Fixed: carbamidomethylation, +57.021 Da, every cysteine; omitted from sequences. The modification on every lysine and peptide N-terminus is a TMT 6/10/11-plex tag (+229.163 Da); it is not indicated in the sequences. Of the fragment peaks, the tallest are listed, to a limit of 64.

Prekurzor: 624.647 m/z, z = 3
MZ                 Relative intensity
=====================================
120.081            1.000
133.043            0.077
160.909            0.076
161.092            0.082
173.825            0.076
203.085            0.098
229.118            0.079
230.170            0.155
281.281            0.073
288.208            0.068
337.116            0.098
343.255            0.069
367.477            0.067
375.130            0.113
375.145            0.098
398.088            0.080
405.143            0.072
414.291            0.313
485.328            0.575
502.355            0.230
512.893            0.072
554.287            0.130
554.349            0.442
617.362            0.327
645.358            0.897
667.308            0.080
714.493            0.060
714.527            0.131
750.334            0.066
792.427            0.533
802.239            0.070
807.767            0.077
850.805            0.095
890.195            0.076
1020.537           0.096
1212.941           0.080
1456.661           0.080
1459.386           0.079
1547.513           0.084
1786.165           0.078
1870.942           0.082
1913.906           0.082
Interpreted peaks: y2 (161.092); b1 (343.255); b2 (414.291); b3 (485.328); b4 (645.358); b5 (792.427); b7 (1020.537); a4 (617.362); int(MA) (203.085); int(LD) (229.118); int(DSMA) (405.143); imm F (120.081); imm C(cam) (133.043); tag ion (230.170)
Possible sequences: {"LAACFLDSMATLGMAA": "90%"}
Chemical formula: C78[13C]4H135N18[15N]O24S3 | Calculated monoisotopic mass: 1870.9194 Da | Bond coverage: 7 of 15 | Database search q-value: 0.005 | Precursor neutral mass: 1870.919 Da | Specificity: one end was not made by the enzyme | Residues the ladder does not order: L6-D7, S8-M14

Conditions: Experimental condition: organism: Eulimnogammarus verrucosus; material: whole body; setting: lake littoral, field collected. Digestion: trypsin. MS instrument: Q Exactive HF. Fragments with a clear isotope pattern were recalculated as singly charged ions.